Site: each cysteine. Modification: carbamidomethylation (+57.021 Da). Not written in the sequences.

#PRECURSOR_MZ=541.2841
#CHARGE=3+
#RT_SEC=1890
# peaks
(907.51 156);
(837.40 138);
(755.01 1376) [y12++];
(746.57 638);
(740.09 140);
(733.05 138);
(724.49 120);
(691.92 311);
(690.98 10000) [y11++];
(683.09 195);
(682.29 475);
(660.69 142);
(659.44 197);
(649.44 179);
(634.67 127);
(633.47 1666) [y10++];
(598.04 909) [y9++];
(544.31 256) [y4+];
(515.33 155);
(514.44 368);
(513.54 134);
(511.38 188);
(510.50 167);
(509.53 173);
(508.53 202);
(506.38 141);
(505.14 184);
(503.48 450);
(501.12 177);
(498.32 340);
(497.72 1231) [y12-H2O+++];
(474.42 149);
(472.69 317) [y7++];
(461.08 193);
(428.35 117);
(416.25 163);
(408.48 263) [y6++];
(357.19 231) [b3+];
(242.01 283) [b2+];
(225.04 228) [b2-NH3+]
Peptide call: LQDALHERDQLQR - 99%
Precursor mass error: -1.7 ppm
Bonds covered: 7 of 12
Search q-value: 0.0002
Residues whose order the peaks leave open: L5-H6, R8-D9, Q10-R13

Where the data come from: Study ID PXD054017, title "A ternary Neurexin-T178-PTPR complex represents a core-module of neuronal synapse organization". Species listed for the study: Mus musculus and Rattus norvegicus. Sample details: material: brain membrane fraction; treatment: affinity purification with anti-NRX3; method: Orbitrap Elite, CID top10. enzyme=trypsin. Fragments were measured at unit resolution, so match them within 0.5 m/z.